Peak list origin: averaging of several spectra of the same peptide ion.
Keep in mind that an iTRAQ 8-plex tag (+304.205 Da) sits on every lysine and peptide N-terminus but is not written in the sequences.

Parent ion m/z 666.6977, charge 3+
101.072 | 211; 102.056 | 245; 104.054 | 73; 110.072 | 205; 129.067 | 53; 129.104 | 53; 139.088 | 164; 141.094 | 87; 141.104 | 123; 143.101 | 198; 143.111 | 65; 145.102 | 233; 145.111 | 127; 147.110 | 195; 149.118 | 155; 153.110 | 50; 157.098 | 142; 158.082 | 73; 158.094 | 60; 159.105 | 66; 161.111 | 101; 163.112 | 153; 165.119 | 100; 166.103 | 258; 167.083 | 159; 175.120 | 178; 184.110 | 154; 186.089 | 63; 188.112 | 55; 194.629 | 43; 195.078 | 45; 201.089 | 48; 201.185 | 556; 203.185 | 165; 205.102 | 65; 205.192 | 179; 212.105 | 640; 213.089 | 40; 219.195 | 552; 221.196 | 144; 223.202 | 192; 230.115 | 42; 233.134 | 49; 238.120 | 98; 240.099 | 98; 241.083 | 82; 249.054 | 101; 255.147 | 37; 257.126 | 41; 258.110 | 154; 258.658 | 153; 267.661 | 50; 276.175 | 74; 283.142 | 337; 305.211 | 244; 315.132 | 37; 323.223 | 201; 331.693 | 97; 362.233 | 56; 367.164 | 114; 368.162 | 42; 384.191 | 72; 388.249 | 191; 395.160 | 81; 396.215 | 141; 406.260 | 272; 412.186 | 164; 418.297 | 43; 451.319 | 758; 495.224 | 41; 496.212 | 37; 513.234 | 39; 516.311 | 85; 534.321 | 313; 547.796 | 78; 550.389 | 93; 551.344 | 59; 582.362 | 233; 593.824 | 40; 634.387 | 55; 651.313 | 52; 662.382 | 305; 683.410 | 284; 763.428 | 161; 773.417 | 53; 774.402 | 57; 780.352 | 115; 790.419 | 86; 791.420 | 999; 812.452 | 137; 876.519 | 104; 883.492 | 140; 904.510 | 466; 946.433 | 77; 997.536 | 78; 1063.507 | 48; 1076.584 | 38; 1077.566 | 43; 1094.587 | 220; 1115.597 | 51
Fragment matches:
m/z 451.319: y1
m/z 582.362: y2
m/z 683.410: y3
m/z 812.452: y4
m/z 883.492: y5
m/z 997.536: y6
m/z 1094.587: y7
m/z 547.796: y7^2
m/z 406.260: b1
m/z 534.321: b2
m/z 662.382: b3
m/z 791.420: b4
m/z 904.510: b5
m/z 1115.597: b7
m/z 1076.584: y7-H2O
m/z 1077.566: y7-NH3
m/z 516.311: b2-H2O
m/z 773.417: b4-H2O
m/z 774.402: b4-NH3
m/z 634.387: a3
m/z 763.428: a4
m/z 876.519: a5
m/z 283.142: internal PNA
m/z 315.132: internal NAE
m/z 412.186: internal PNAE
m/z 513.234: internal PNAET
m/z 101.072: imm(Q)
m/z 102.056: imm(E)
m/z 104.054: imm(M)
m/z 305.211: whole tag
Suggested sequence: TQQEIPNAETMK (high, 99%)
Modifications: only the fixed ones
Chemical formula: C71[13C]14H144N22[15N]2O28S
Monoisotopic mass: 1997.0713 Da
Share of listed intensity explained: 42%
Backbone bonds with an ion: 11 of 11
Protein match: Uridine phosphorylase (udp, P12758)
Taxon: Escherichia coli

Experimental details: The sample was prepared from Escherichia coli. MS/MS fragmentation: HCD.